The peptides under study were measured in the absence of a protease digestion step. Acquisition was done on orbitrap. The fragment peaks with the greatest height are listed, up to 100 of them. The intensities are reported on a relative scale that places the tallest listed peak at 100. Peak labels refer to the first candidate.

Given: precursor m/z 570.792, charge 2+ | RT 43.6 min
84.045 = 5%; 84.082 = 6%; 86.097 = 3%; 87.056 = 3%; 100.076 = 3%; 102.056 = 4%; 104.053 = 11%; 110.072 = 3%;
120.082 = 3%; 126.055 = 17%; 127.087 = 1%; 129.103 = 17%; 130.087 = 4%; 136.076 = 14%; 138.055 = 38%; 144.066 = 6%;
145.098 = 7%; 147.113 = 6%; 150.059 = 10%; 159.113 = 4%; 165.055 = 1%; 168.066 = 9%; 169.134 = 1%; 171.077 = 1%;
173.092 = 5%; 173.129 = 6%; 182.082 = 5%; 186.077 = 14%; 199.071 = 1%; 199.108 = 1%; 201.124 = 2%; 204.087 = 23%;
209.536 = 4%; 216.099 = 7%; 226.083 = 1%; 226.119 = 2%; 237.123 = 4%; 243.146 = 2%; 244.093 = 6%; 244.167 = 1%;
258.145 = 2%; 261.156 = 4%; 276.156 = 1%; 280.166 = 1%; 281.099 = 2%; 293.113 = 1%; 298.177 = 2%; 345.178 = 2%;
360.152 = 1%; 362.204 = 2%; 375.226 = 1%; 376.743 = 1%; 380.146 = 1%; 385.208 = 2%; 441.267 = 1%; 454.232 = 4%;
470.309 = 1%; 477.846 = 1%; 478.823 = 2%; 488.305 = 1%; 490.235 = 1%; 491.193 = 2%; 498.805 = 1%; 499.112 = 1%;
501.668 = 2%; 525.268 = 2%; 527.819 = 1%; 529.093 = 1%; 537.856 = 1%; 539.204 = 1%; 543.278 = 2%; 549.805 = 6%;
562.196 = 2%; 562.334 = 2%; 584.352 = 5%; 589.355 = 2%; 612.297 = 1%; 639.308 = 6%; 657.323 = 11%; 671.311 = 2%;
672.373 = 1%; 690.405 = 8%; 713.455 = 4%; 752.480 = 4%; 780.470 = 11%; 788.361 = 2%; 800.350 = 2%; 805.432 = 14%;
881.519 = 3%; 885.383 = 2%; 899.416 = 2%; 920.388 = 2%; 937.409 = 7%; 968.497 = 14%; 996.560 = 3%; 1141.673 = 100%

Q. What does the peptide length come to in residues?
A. Peptide length = 10 residues.

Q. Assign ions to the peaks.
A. 147.113 [y1], 276.156 [y2], 375.226 [y3], 488.305 [y4], 589.355 [y5], 690.405 [y6], 805.432 [y7], 968.497 [y8], 173.092 [b2], 129.103 [y1-H2O], 130.087 [y1-NH3], 258.145 [y2-H2O], 145.098 [a2], 84.045 [immonium E-H2O], 84.082 [immonium K-NH3], 86.097 [immonium L/I], 102.056 [immonium E], 136.076 [immonium Y]

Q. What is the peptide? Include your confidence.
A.
- ATYDTTLVEK (high)
Apparently also in the isolation window: SILRNPVTNK/2 at m/z 571.34, with 201.124 [b2], 261.156 [y2], 362.204 [y3], 470.309 [b4], 584.352 [b5], 672.373 [y6], 780.470 [b7], 881.519 [b8]